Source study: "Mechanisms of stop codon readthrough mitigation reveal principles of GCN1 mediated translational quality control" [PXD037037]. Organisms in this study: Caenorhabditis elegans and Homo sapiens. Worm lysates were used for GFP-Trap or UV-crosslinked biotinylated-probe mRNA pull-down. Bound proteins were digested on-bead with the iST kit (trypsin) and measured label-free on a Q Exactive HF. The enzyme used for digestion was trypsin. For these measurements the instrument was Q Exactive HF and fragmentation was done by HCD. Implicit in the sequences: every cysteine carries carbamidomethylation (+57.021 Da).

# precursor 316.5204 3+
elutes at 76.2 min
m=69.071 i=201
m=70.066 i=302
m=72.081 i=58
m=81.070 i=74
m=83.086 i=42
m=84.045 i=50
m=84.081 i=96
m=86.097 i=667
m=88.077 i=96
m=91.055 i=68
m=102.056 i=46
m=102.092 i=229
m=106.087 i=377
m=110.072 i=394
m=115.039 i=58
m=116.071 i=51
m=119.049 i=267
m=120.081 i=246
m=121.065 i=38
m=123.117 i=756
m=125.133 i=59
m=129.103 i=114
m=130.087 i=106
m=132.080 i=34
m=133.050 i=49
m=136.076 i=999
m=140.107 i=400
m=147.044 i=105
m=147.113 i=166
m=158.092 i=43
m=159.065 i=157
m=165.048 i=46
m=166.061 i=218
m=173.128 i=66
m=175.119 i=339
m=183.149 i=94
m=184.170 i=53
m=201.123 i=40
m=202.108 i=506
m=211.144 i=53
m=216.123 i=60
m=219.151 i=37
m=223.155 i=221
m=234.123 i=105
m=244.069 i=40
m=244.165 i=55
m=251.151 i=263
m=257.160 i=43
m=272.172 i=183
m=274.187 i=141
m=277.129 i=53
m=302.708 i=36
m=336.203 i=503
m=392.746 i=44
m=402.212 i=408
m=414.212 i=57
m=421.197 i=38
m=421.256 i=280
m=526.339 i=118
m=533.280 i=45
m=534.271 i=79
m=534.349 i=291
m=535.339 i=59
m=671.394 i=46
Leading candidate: YIHIFVR
Conf.: 99%
Modifications: none
Theoretical neutral mass: 946.5389 Da
Precursor error: +0.5 ppm
Share of listed intensity explained: 35%
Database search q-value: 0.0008
Protein's organism: Caenorhabditis elegans
Peak identities:
m=69.071 i=201 (n/a)
m=70.066 i=302 (n/a)
m=72.081 i=58 (imm V)
m=81.070 i=74 (n/a)
m=83.086 i=42 (n/a)
m=84.045 i=50 (n/a)
m=84.081 i=96 (n/a)
m=86.097 i=667 (imm L/I)
m=88.077 i=96 (n/a)
m=91.055 i=68 (n/a)
m=102.056 i=46 (n/a)
m=102.092 i=229 (n/a)
m=106.087 i=377 (n/a)
m=110.072 i=394 (imm H)
m=115.039 i=58 (n/a)
m=116.071 i=51 (n/a)
m=119.049 i=267 (n/a)
m=120.081 i=246 (imm F)
m=121.065 i=38 (n/a)
m=123.117 i=756 (n/a)
m=125.133 i=59 (n/a)
m=129.103 i=114 (n/a)
m=130.087 i=106 (n/a)
m=132.080 i=34 (n/a)
m=133.050 i=49 (n/a)
m=136.076 i=999 (imm Y)
m=140.107 i=400 (n/a)
m=147.044 i=105 (n/a)
m=147.113 i=166 (n/a)
m=158.092 i=43 (y1-NH3)
m=159.065 i=157 (n/a)
m=165.048 i=46 (n/a)
m=166.061 i=218 (n/a)
m=173.128 i=66 (n/a)
m=175.119 i=339 (y1)
m=183.149 i=94 (n/a)
m=184.170 i=53 (n/a)
m=201.123 i=40 (n/a)
m=202.108 i=506 (n/a)
m=211.144 i=53 (n/a)
m=216.123 i=60 (n/a)
m=219.151 i=37 (n/a)
m=223.155 i=221 (n/a)
m=234.123 i=105 (n/a)
m=244.069 i=40 (n/a)
m=244.165 i=55 (n/a)
m=251.151 i=263 (n/a)
m=257.160 i=43 (y2-NH3)
m=272.172 i=183 (n/a)
m=274.187 i=141 (y2)
m=277.129 i=53 (n/a)
m=302.708 i=36 (n/a)
m=336.203 i=503 (y5²⁺)
m=392.746 i=44 (y6²⁺)
m=402.212 i=408 (n/a)
m=414.212 i=57 (b3)
m=421.197 i=38 (n/a)
m=421.256 i=280 (y3)
m=526.339 i=118 (n/a)
m=533.280 i=45 (n/a)
m=534.271 i=79 (n/a)
m=534.349 i=291 (n/a)
m=535.339 i=59 (n/a)
m=671.394 i=46 (y5)